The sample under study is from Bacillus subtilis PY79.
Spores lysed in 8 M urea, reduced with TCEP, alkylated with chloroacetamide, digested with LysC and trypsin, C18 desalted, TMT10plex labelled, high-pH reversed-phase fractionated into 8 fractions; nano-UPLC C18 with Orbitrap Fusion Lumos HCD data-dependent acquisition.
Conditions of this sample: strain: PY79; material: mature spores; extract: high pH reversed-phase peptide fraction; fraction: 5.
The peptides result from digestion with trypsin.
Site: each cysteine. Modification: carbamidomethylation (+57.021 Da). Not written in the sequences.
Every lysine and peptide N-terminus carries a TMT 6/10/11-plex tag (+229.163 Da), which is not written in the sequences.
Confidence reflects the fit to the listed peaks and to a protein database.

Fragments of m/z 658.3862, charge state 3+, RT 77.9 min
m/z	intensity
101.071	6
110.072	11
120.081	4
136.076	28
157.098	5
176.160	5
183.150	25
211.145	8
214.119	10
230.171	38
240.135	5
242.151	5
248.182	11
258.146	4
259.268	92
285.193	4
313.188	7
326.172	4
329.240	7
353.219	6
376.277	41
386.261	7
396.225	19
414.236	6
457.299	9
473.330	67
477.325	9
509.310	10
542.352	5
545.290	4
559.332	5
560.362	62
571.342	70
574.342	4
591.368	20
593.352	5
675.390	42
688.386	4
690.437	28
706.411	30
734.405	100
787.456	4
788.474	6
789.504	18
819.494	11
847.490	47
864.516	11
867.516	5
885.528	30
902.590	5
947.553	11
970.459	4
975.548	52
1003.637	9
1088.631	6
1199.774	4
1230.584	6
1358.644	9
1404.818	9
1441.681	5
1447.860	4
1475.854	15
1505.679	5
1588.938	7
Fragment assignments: y1 376.277, y2 473.330, y3 560.362, y4 675.390, y5 788.474, y6 885.528, b1 329.240, b2 386.261, b3 457.299, b4 571.342, b5 734.405, b6 847.490, b7 975.548, b8 1088.631, y3-H2O 542.352, y6-H2O 867.516, a5 706.411, a6 819.494, a7 947.553, LP-CO internal 183.150, LP internal 211.145, LQ internal 242.151, PIN(+0.98) internal 326.172, imm(Q) 101.071, imm(Y) 136.076, tag ion 230.171
Hits:
1. VGANYLQLPIN(+0.98)SPK	secure, 99%
Mods: deamidation on N11
Backbone bonds with an ion: 13 of 13
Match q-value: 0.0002
Protein match: Catalase X (katX, P94377)
Location: 379-392
Taxon: Bacillus subtilis
Observed mass: 1972.137 Da
Residues whose order the peaks leave open: none